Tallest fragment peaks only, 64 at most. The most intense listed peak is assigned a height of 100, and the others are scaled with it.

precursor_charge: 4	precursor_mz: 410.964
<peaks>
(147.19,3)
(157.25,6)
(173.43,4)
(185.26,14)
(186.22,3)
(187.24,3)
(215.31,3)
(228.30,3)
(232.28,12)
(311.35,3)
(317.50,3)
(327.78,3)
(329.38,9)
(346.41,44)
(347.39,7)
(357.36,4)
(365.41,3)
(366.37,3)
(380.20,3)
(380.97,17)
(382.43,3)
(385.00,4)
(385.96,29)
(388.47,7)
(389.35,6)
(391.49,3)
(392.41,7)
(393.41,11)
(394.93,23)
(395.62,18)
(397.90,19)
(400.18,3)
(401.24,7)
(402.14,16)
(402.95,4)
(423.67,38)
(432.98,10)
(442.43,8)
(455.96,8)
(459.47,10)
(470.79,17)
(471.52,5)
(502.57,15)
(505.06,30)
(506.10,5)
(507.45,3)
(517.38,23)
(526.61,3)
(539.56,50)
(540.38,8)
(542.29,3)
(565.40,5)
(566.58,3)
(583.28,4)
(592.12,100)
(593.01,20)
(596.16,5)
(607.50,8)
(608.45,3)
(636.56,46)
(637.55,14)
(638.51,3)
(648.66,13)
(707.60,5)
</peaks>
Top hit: GKEGWIHTVC(pam)INGR
Posterior probability: 0.85
Also possible: anything else 0.15
Formula: C71H113N23O20S | Share of listed intensity explained: 30% | Bonds covered: 4 of 13 | Organism: Homo sapiens | Residues whose order the peaks leave open: G1-V9, G13-R14
Marked peaks: [(232.28, "y2"), (346.41, "y3"), (459.47, "y4"), (505.06, "b9++"), (592.12, "b10++"), (648.66, "b11++"), (432.98, "b11+++"), (329.38, "y3-NH3"), (442.43, "y4-NH3")]

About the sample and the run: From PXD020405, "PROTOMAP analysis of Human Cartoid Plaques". The material is from Homo sapiens. Sample details: material: carotid atherosclerotic plaque tissue; clinical group: carotid atherosclerosis; method: SDS-PAGE in-gel tryptic digest, label-free LC-MS/MS; fraction: gel band 3. Digestion was done with trypsin. Fragmentation | CID. Fragment m/z values are accurate only to about 0.5.